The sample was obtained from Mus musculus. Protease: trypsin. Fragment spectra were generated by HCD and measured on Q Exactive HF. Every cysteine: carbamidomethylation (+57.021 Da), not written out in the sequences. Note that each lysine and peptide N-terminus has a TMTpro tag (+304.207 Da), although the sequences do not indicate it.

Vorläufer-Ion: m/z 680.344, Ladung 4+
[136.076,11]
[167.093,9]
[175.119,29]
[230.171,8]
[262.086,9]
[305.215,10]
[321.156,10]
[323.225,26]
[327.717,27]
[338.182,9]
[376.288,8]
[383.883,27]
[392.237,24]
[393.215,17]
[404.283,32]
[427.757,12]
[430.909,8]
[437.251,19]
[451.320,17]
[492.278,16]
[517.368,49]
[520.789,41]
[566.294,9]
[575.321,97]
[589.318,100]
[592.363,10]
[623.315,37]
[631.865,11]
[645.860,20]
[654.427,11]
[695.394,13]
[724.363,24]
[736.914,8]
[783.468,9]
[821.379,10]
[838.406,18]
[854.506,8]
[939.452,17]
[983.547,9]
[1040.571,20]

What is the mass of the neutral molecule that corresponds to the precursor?
From (m/z − 1.00728) × 4 we get 2717.347 Da.

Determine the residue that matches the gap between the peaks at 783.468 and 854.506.
For a gap of 71.038, the match is alanine (A), with residue mass 71.037.

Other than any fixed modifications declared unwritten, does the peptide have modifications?
Modifications to report: none.

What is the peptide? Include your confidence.
VLHEAEGHIVTCETNTGEVYR
Confidence in the match: 0.99

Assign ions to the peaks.
175.119 (y1+), 338.182 (y2+), 437.251 (y3+), 566.294 (y4+), 623.315 (y5+), 724.363 (y6+), 838.406 (y7+), 939.452 (y8+), 404.283 (b1+), 517.368 (b2+), 654.427 (b3+), 327.717 (b3++), 783.468 (b4+), 392.237 (b4++), 854.506 (b5+), 427.757 (b5++), 983.547 (b6+), 492.278 (b6++), 1040.571 (b7+), 520.789 (b7++), 589.318 (b8++), 393.215 (b8+++), 645.860 (b9++), 430.909 (b9+++), 695.394 (b10++), 321.156 (y2-NH3+), 821.379 (y7-NH3+), 736.914 (b11-H2O++), 376.288 (a1+), 262.086 (int TC), 136.076 (immonium Y), 305.215 (tag ion)

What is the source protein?
Small nuclear ribonucleoprotein Sm D3 (Snrpd3, P62320), residues 9 to 29.

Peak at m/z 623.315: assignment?
You are looking at y5+ at m/z 623.315, which corresponds to the last 5 residues (GEVYR), charge 1+.

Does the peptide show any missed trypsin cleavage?
No missed sites.